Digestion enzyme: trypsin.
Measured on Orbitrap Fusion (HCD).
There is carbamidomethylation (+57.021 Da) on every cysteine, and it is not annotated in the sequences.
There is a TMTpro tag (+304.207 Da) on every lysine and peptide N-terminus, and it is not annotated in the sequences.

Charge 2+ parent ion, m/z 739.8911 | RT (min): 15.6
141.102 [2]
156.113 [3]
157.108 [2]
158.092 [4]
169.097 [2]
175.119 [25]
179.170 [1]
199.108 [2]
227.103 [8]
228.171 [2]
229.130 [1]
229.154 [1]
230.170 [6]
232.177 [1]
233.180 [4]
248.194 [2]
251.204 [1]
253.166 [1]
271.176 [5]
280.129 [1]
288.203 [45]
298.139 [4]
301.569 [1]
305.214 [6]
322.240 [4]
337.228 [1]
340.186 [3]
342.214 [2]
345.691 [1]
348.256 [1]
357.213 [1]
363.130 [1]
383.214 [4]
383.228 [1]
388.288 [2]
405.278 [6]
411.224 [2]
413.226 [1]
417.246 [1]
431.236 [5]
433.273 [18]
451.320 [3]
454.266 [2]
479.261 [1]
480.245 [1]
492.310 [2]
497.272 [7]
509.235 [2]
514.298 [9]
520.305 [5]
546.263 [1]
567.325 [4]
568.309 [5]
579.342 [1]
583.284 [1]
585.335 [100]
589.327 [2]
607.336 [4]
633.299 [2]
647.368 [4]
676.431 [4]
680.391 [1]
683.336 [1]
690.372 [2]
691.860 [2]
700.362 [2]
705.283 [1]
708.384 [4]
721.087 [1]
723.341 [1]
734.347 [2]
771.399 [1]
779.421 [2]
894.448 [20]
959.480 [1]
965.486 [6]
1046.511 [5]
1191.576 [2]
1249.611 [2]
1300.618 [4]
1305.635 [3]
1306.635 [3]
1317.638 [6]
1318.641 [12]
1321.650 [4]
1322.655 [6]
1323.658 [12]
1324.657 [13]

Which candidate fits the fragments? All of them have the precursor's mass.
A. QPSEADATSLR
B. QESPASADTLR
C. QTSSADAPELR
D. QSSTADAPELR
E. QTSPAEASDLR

QSSTADAPELR, candidate D. The number of matched b and y ions is 5 for A, 5 for B, 14 for C, 18 for D and 5 for E.

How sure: very high
Assigned peaks: 585.34 is y5, 288.20 is y2, 175.12 is y1, 894.45 is b6, 433.27 is b1, 514.30 is y4, 227.10 is PE internal, 497.27 is y4-NH3, 405.28 is a1, 305.21 is cleaved tag, 965.49 is b7, 520.31 is b2, 271.18 is y2-NH3, 568.31 is y5-NH3, 1046.51 is y10, 158.09 is y1-NH3, 567.33 is y5-H2O, 708.38 is b4, 607.34 is b3, 298.14 is APE internal, 340.19 is PEL internal, 199.11 is PE-CO internal, 690.37 is b4-H2O, 700.36 is y6, 779.42 is b5, 1191.58 is b9, 169.10 is AP internal, 411.22 is APEL internal, 141.10 is AP-CO internal, 492.31 is a2, 589.33 is b3-H2O, 157.11 is y1-H2O, 771.40 is y7, 417.25 is y3, 480.25 is y9++, 579.34 is a3, 959.48 is y9, 680.39 is a4, 280.13 is APE-H2O internal, 683.34 is y6-NH3